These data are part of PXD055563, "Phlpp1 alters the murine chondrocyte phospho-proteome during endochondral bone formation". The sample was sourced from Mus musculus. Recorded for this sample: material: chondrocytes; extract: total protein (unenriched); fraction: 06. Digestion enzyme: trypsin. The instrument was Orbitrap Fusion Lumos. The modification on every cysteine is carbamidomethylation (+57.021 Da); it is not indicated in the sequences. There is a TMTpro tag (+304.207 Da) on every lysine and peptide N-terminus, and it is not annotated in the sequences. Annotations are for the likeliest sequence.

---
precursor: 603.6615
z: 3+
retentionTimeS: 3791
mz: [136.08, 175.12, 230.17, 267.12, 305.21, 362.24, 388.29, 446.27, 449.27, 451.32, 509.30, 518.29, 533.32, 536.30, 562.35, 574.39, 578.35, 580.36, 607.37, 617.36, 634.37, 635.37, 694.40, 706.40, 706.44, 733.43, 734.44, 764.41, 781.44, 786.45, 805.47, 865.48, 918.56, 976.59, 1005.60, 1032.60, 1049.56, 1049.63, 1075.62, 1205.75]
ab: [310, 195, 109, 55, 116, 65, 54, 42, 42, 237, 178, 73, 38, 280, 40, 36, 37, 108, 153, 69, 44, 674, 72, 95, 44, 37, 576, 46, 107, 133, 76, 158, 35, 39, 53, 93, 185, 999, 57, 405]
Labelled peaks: y1+ +K = 451.32, y2+ +E = 580.36, y3+ +N = 694.40, y4+ +S = 781.44, b1+ +G = 362.24, b2+ +S = 449.27, b3+ +S = 536.30, b4+ +V = 635.37, b5+ +V = 734.44, b6+ +M = 865.48, y2-H2O+ = 562.35, y4-NH3+ = 764.41, b3-H2O+ = 518.29, b4-H2O+ = 617.36, a4+ = 607.37, a5+ = 706.44, imm Y = 136.08, whole tag = 305.21
Sequence: GSSVVMYSNEK
P(correct): 99%
Alternatives: -
Molecular formula: C66[13C]14H131N15[15N]4O25S
Mass error: -0.5 ppm
Bonds covered: 10 of 10
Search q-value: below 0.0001
Protein's organism: Mus musculus
Order not shown by the fragments: none
Likely interfering peptide: TTAQVLIR [z=2] - y1+ = 175.12, b3+ = 578.35, b4+ = 706.40, b5+ = 805.47, b6+ = 918.56